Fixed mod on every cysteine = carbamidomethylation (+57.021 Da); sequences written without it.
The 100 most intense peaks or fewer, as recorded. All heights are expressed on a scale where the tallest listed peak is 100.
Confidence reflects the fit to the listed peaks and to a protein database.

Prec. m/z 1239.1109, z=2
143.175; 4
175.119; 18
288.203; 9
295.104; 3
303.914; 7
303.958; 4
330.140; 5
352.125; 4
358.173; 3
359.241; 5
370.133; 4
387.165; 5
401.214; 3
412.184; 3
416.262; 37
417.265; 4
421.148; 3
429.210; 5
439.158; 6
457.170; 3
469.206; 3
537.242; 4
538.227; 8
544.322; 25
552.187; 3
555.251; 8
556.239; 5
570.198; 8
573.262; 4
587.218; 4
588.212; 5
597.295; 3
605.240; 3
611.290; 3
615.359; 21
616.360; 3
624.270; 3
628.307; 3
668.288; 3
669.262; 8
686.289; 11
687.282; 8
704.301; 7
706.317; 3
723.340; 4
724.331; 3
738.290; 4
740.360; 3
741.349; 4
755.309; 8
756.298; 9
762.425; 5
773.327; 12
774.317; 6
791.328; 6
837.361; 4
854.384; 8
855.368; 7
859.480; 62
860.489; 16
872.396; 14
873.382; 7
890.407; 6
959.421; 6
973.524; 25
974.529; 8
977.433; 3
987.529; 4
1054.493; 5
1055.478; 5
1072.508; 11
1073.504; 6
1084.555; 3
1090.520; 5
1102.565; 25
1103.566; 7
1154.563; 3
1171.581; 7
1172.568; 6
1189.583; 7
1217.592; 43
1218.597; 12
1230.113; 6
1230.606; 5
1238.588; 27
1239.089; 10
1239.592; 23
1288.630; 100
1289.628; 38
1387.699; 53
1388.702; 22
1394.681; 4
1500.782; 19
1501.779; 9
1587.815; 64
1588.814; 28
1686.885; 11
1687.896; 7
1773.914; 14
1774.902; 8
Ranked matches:
* VSNGAGSMSVSLVADENPFAQGALR: 0.99
Formula: C104H169N31O37S
Calculated monoisotopic mass: 2476.2016 Da
Share of listed intensity explained: 77%
Bond coverage: 20 of 24
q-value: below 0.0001
Organism: Mus musculus
Residues the ladder does not order: V1-G4, G6-S7
Interpreted peaks:
mz,ion
175.119,y1
288.203,y2
359.241,y3
416.262,y4
544.322,y5
615.359,y6
762.425,y7
859.480,y8
973.524,y9
1102.565,y10
1217.592,y11
1288.630,y12
1387.699,y13
1500.782,y14
1587.815,y15
1686.885,y16
1773.914,y17
358.173,b4
429.210,b5
573.262,b7
704.301,b8
890.407,b10
977.433,b11
1090.520,b12
1189.583,b13
1084.555,y10-H2O
412.184,b5-NH3
469.206,b6-NH3
555.251,b7-H2O
556.239,b7-NH3
686.289,b8-H2O
687.282,b8-NH3
773.327,b9-H2O
774.317,b9-NH3
872.396,b10-H2O
873.382,b10-NH3
959.421,b11-H2O
1072.508,b12-H2O
1171.581,b13-H2O
1172.568,b13-NH3
401.214,a5
1230.113,prec-H2O²⁺
330.140,int SNGA
417.265,y4 13C
616.360,y6 13C
860.489,y8 13C
974.529,y9 13C
1073.504,b12-H2O 13C
1103.566,y10 13C
1218.597,y11 13C
1230.606,prec-H2O²⁺ 13C
1289.628,y12 13C
1388.702,y13 13C
1501.779,y14 13C
1588.814,y15 13C
1687.896,y16 13C

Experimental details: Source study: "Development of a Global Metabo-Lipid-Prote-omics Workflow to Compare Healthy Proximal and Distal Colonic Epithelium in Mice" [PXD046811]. Sample origin: Mus musculus. Experimental condition: genotype: wild type; health: healthy. Cleavage enzyme: trypsin. Precursors were fragmented using HCD; instrument: Q Exactive HF-X.